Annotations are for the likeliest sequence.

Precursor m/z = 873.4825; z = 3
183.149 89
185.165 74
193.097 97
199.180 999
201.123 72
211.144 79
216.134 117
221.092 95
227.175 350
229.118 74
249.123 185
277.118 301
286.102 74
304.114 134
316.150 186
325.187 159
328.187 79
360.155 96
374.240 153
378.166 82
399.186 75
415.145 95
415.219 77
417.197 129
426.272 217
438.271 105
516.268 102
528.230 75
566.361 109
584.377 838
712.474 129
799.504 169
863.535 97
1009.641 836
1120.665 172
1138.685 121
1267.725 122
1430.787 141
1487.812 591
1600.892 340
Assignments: 199.180 a2 | 584.377 y5 | 1009.641 y9 | 1487.812 y13 | 227.175 b2 | 1600.892 y14 | 277.118 int. FE | 426.272 int. PLSK | 316.150 int. SDL | 249.123 int. FE-CO | 1120.665 y10-H2O | 799.504 y7 | 325.187 int. PLN | 374.240 b3 | 1430.787 y12 | 304.114 int. TSD | 417.197 int. TSDL | 712.474 y6 | 1267.725 y11 | 1138.685 y10 | 216.134 int. SK | 438.271 int. PLNL | 193.097 int. GY-CO | 360.155 int. FET-H2O | 221.092 int. GY | 183.149 int. PL-CO | 378.166 int. FET | 328.187 int. DLV | 211.144 int. PL | 415.219 int. SDLV | 286.102 int. TSD-H2O | 229.118 int. DL | 201.123 int. LS
Top candidate: LIFETSDLVIGYEEPLSKPLNLK
Chance of being right: 99%
Theoretical neutral mass: 2617.4255 Da | Precursor mass error: +0.1 ppm | Matched intensity: 92% | Backbone bonds with an ion: 11 of 22 | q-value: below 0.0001 | Stretches of unproven order: E4-V9, P15-L16, P19-K23

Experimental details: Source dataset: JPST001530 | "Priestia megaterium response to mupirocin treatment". The sample derives from Priestia megaterium NBRC 15308 = ATCC 14581. The sample: strain: NBRC 15308 (ATCC 14581). For digestion, trypsin was used. Recorded on Q Exactive.